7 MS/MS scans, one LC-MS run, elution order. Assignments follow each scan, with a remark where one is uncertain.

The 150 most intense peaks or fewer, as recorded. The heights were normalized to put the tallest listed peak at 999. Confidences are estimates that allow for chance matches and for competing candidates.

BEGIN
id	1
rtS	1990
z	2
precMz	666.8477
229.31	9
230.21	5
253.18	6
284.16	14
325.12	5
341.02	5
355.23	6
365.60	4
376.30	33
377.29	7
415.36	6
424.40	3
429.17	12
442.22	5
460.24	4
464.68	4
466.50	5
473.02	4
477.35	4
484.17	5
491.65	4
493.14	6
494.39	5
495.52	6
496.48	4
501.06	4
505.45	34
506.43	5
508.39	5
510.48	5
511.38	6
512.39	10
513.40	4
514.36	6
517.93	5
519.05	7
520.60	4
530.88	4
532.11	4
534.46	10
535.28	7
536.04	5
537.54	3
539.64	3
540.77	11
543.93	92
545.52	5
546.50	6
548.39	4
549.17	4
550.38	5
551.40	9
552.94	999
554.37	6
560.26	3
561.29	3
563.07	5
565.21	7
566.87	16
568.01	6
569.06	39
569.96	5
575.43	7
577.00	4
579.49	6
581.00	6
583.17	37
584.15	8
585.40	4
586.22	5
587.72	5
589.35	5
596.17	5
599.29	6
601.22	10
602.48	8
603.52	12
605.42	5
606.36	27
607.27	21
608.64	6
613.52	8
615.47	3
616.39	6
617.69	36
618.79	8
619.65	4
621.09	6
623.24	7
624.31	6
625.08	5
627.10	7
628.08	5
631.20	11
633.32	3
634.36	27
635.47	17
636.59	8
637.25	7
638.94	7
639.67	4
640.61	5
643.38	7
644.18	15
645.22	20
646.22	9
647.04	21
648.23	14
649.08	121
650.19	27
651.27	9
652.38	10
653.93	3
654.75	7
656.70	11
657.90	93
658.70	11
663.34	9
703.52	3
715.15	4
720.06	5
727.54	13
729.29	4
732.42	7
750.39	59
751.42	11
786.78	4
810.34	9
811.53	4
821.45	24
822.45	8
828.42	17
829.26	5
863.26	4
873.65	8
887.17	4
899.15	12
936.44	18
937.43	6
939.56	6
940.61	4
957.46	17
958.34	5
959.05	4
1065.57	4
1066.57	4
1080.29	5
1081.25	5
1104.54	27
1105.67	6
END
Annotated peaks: 376.30 = y1 +K(+229.16), 505.45 = y2 +E, 606.36 = y3 +T, 750.39 = y5 +SG, 821.45 = y6 +A, 1104.54 = y9 +PAD, 552.94 = y9(2+), 583.17 = b6, 543.93 = y9-18(2+), 657.90 = prec-18(2+), 377.29 = y1+i, 506.43 = y2+i, 584.15 = b6+i, 751.42 = y5+i, 822.45 = y6+i, 1105.67 = y9+i
Peptide matches:
1) VEPADASGTEK(+229.16) (confidence 99%)
Modifications: a TMT 6/10/11-plex tag on K11 | Error: +2.8 ppm

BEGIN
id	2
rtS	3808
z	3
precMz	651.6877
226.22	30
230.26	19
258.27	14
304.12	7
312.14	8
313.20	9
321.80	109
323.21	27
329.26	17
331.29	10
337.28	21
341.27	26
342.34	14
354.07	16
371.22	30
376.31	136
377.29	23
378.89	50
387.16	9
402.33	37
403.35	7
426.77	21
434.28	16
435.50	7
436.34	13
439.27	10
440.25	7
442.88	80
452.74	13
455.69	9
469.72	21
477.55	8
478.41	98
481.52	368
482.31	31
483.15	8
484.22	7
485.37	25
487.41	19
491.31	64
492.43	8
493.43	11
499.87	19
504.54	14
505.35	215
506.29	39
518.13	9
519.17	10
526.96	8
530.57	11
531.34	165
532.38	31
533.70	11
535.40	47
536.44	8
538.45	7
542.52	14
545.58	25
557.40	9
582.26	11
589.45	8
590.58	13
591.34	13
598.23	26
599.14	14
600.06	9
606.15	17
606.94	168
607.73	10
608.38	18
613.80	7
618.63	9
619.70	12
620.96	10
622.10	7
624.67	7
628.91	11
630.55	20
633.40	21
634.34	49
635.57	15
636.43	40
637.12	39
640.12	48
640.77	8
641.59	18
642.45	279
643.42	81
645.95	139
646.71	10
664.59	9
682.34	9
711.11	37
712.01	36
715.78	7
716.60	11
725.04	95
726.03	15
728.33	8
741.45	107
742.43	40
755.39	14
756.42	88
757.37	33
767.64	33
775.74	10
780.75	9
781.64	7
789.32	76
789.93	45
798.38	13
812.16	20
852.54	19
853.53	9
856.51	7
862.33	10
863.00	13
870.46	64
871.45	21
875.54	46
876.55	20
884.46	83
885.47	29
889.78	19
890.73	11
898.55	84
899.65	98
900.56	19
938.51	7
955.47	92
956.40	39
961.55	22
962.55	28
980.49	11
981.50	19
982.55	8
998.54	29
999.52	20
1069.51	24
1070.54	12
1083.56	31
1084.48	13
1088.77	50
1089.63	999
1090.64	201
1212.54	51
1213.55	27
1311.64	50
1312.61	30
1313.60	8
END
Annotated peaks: 376.31 = y1 +K(+229.16), 505.35 = y2 +E, 642.45 = y3 +H, 321.80 = y3(2+), 741.45 = y4 +V, 371.22 = y4(2+), 870.46 = y5 +E, 998.54 = y6 +Q, 1069.51 = y7 +A, 535.40 = y7(2+), 812.16 = y12(2+), 402.33 = b2 +(+229.16)-TA, 531.34 = b3 +T(+27.99), 756.42 = b5 +PQ, 884.46 = b6 +Q, 955.47 = b7 +A, 478.41 = b7(2+), 1083.56 = b8 +Q, 1212.54 = b9 +E, 606.94 = b9(2+), 1311.64 = b10 +V, 725.04 = b11(2+) +H, 789.32 = b12(2+) +E, 442.88 = b6(2+) or y9(3+), 645.95 = prec-18(3+), 377.29 = y1+i, 403.35 = b2+i, 506.29 = y2+i, 532.38 = b3+i, 643.42 = y3+i, 742.43 = y4+i, 757.37 = b5+i, 871.45 = y5+i, 885.47 = b6+i, 956.40 = b7+i, 999.52 = y6+i, 1070.54 = y7+i, 1084.48 = b8+i, 1213.55 = b9+i, 1312.61 = b10+i
Peptide matches:
1) (+229.16)-TAT(+27.99)PQQAQEVHEK(+229.16) (confidence 70%)
2) (+229.16)-T(+27.99)ATPQQAQEVHEK(+229.16) (confidence 20%)

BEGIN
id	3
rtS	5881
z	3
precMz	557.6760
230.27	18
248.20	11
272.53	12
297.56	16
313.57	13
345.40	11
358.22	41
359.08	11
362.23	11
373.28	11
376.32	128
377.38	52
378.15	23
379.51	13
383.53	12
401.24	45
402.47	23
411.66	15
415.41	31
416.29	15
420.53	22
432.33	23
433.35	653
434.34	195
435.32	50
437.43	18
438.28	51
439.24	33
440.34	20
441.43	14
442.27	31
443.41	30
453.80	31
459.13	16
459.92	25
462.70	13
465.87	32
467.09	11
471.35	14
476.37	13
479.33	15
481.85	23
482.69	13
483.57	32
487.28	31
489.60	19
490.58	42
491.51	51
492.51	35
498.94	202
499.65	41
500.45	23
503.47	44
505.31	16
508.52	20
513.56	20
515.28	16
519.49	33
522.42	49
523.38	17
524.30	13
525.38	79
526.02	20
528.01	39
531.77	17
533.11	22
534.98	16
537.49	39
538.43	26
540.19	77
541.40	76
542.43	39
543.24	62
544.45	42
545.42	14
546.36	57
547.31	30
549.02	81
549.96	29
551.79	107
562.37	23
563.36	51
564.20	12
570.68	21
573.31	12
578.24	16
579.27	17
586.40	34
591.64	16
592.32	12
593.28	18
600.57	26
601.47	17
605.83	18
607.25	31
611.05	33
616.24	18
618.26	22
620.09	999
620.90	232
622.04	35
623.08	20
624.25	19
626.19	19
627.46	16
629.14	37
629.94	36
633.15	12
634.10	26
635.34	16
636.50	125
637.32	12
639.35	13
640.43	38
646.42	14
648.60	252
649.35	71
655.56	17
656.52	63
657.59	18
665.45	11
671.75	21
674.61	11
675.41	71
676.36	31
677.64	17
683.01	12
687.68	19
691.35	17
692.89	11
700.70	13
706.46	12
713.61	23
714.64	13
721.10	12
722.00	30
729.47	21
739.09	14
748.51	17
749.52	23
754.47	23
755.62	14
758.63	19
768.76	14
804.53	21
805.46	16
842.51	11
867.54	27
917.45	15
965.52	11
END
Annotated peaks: 376.32 = y1 +K(+229.16), 433.35 = y2 +G, 562.37 = y3 +E, 675.41 = y4 +L, 804.53 = y5 +E, 487.28 = b2 +K(+229.16)E, 754.47 = b5 +PAV, 867.54 = b6 +L, 498.94 = b7(2+) +E, 620.09 = b9(2+) +LE, 648.60 = b10(2+) or y10-18(2+), 551.79 = prec-18(3+), 676.36 = y4+i, 755.62 = b5+i
Peptide matches:
1) K(+229.16)EPAVLELEGK(+229.16) (confidence 75%)
2) (+229.16)-KEPAVLELEGK(+229.16) (confidence 15%)

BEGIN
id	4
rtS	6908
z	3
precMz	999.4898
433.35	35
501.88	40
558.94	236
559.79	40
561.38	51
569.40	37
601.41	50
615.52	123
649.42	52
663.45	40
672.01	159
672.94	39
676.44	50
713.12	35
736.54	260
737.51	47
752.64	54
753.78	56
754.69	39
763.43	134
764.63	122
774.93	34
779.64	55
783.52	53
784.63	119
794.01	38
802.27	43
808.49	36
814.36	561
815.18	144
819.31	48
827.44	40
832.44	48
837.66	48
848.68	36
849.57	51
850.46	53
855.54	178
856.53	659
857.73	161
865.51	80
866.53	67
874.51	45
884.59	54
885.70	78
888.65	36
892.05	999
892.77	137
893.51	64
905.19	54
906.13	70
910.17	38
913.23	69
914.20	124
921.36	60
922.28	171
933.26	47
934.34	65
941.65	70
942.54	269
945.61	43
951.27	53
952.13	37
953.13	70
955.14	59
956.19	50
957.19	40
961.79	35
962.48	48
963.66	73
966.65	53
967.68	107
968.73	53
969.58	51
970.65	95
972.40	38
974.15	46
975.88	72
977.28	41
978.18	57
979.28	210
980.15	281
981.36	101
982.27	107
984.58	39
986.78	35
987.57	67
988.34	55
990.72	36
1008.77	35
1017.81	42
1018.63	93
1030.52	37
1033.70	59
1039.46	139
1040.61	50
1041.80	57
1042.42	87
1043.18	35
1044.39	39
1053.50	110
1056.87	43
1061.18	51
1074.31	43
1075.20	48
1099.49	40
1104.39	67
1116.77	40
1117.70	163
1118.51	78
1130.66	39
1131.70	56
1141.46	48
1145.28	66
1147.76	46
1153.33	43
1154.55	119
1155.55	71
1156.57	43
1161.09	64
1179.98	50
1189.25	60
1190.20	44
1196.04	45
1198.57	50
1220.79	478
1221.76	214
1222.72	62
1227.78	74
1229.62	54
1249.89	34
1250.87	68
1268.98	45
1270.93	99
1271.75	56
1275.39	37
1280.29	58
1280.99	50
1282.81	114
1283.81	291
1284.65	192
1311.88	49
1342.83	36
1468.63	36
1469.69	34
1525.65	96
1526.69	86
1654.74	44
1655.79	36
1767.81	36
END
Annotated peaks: 433.35 = y2 +GK(+229.16), 561.38 = y4 +GA, 676.44 = y5 +S(+27.99), 763.43 = y6 +S, 1039.46 = y8 +FE, 1154.55 = y9 +D, 1283.81 = y10 +E, 1468.63 = y12 +GQ, 1525.65 = y13 +G, 1654.74 = y14 +E, 1767.81 = y15 +L, 601.41 = b3 +(+229.16)-EIE, 865.51 = b5 +TY, 558.94 = b7(2+) +HN, 1229.62 = b8 +L, 615.52 = b8(2+), 1342.83 = b9 +L, 672.01 = b9(2+), 736.54 = b10(2+) +E, 922.28 = b14(2+), 979.28 = b15(2+) +D, 1053.50 = b16(2+) +F, 1117.70 = b17(2+) +E, 1282.81 = b21(2+), 784.63 = b12-18(2+), 970.65 = b15-18(2+), 1040.61 = y8+i, 1155.55 = y9+i, 1284.65 = y10+i, 1469.69 = y12+i, 1526.69 = y13+i, 1655.79 = y14+i
Peptide matches:
1) (+229.16)-EIETYHNLLEGGQEDFESS(+27.99)GAGK(+229.16) (confidence 85%)
2) another sequence or form (confidence 15%)
Modifications: a TMT 6/10/11-plex tag on the N-terminus, formylation on S19 and a TMT 6/10/11-plex tag on K23 | Error: +0.8 ppm

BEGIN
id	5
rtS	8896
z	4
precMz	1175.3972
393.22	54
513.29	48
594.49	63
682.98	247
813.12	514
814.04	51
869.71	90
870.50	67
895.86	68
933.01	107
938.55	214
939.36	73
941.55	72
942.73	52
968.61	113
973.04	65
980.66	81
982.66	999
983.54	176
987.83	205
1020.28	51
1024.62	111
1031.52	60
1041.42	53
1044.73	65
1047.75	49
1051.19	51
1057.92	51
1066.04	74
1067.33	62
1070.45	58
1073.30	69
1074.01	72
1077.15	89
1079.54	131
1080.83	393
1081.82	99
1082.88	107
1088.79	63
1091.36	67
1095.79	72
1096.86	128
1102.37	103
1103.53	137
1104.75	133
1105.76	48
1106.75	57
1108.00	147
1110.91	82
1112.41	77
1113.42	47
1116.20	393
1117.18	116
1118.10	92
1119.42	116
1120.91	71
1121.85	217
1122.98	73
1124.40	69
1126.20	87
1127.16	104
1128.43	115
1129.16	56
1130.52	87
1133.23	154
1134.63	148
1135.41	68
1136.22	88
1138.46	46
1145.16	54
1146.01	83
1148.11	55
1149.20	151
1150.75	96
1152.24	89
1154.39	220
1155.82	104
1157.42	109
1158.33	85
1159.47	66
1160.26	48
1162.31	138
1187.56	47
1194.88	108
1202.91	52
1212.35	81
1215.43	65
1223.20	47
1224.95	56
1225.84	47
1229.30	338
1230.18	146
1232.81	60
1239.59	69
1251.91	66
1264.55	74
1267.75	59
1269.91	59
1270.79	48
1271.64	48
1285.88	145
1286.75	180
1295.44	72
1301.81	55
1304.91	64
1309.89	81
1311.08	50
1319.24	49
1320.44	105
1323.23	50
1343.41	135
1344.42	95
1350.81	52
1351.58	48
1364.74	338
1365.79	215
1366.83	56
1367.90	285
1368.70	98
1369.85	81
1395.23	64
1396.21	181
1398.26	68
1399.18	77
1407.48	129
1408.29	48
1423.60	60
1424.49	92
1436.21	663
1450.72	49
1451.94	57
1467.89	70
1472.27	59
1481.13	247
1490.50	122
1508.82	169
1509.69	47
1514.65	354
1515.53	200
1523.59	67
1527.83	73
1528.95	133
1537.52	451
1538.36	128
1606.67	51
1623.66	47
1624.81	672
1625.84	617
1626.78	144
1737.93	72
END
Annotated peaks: 513.29 = y5, 941.55 = y7 +AK(+229.16), 1267.75 = y9 +YY, 1364.74 = y10 +P, 682.98 = y10(2+), 1527.83 = y11 +Y, 1624.81 = y12 +P, 813.12 = y12(2+), 1737.93 = y13 +L, 869.71 = y13(2+), 1269.91 = y20(2+), 1319.24 = y21(2+) +V, 1367.90 = y22(2+) +P, 1436.21 = y33(3+), 393.22 = b1 +(+229.16)-Y, 1024.62 = b7, 1187.56 = b8 +Y, 1350.81 = b9 +Y, 1606.67 = b11 +QQ, 982.66 = b12(2+) +K(+229.16), 1080.83 = b14(2+) +PV, 1116.20 = b15(2+) +A, 1229.30 = b17(2+) +LI, 1343.41 = b19(2+) +NN, 1407.48 = b20(2+) +Q, 1481.13 = b21(2+) +F, 1537.52 = b22(2+) +L, 1508.82 = b33(3+), 942.73 = y7+i, 1365.79 = y10+i, 1625.84 = y12+i
Peptide matches:
1) (+229.16)-YPSYGLNYYQQK(+229.16)PVALINNQFLPYPYYAK(+229.16)PAAVR as its M+1 isotope (confidence 98%)
Modifications: a TMT 6/10/11-plex tag on the N-terminus, a TMT 6/10/11-plex tag on K12 and a TMT 6/10/11-plex tag on K29

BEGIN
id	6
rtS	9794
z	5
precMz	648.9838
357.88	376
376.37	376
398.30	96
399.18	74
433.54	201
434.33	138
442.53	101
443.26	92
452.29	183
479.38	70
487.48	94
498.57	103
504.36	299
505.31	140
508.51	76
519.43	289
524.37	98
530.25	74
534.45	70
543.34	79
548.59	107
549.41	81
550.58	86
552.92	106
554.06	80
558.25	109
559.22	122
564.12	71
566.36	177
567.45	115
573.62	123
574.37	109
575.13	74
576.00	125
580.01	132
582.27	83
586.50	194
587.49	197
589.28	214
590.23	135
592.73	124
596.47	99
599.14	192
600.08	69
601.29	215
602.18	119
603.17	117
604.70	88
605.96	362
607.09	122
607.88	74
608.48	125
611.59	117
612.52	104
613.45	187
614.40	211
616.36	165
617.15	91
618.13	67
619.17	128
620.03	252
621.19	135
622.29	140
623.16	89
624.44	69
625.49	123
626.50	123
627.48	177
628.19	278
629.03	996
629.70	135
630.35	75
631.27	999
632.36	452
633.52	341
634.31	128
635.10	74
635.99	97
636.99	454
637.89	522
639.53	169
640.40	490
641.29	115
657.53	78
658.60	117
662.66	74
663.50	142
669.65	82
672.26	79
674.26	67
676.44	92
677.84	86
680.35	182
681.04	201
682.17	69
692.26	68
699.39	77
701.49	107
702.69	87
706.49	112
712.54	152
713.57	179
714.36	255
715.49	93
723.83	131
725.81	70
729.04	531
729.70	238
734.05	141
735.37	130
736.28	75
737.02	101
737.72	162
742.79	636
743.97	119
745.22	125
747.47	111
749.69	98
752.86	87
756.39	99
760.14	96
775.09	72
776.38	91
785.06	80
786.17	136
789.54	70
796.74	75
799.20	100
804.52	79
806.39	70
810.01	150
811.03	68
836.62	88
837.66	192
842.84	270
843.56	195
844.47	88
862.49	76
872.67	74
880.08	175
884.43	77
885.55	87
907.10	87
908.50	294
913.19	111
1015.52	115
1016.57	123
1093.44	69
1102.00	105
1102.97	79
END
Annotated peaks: 376.37 = y1 +K(+229.16), 504.36 = y2 +Q, 714.36 = y4 +PL, 357.88 = y4(2+), 862.49 = y11(2+), 742.79 = y15(3+), 712.54 = b4, 884.43 = b6 +TA, 1015.52 = b7 +M, 880.08 = b13(2+), 715.49 = y4+i
Peptide matches:
1) (+229.16)-LQQLTAMWLSDNQSK(+229.16)PLIPLQK(+229.16) as its M+1 isotope (confidence 99%)
Modifications: a TMT 6/10/11-plex tag on the N-terminus, a TMT 6/10/11-plex tag on K15 and a TMT 6/10/11-plex tag on K22

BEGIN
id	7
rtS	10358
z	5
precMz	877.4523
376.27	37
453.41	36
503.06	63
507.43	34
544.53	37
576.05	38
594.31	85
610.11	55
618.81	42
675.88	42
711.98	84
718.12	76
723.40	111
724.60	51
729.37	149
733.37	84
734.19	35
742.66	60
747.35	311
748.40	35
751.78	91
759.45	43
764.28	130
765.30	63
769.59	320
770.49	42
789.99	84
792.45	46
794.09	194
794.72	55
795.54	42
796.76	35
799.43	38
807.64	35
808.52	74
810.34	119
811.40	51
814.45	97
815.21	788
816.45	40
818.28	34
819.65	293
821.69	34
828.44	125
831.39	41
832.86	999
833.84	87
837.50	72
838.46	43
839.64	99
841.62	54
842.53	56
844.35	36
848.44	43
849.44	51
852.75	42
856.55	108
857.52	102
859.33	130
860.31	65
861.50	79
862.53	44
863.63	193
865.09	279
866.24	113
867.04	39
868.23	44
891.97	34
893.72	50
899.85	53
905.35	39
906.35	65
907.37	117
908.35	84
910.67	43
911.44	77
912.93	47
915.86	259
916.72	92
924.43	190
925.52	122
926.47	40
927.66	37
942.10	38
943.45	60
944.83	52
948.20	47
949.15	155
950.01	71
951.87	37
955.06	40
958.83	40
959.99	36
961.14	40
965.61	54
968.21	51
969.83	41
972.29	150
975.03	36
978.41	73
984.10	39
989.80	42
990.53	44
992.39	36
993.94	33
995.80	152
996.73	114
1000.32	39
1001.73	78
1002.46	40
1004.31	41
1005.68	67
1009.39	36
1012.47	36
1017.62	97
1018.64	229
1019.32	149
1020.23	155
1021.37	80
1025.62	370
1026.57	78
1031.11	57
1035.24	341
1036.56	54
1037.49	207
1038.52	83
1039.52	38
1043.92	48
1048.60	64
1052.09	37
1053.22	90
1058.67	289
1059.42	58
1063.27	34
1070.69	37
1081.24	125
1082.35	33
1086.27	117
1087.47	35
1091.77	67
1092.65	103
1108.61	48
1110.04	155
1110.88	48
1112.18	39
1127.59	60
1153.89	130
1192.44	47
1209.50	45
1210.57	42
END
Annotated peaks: 594.31 = y5, 723.40 = y6 +E, 810.34 = y7 +S, 924.43 = y8 +N, 1037.49 = y9 +L, 1108.61 = y10 +A, 1209.50 = y11 +T, 769.59 = y15(2+), 863.63 = b14(2+), 839.64 = b21(3+), 1025.62 = b27(3+), 907.37 = y8-17, 789.99 = b13(2+) or b20-18(3+), 811.40 = y7+i, 908.35 = y8-17+i, 925.52 = y8+i, 1038.52 = y9+i, 1210.57 = y11+i
Peptide matches:
1) (+229.16)-AALPSHVVTMLDNFPTNLHPMSQLSAAVTALNSESNFAR as its M+2 isotope (confidence 50%)
2) (+229.16)-AALPSHVVTMLDNFPTN(+0.98)LHPMSQLSAAVTALNSESNFAR as its M+1 isotope (confidence 30%)
3) (+229.16)-AALPSHVVTMLDN(+0.98)FPTNLHPMSQLSAAVTALNSESNFAR as its M+1 isotope (confidence 10%)
4) (+229.16)-AALPSHVVTMLDNFPTNLHPMSQ(+0.98)LSAAVTALNSESNFAR as its M+1 isotope (confidence 5%)

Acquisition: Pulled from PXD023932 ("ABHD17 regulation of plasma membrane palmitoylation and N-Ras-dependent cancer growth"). The material is from Homo sapiens. Sample conditions: strain: OCI-AML3; material: cells. The sample was digested using trypsin. The fragments were produced by CID. Low-resolution MS/MS; allow 0.5 m/z on fragment masses.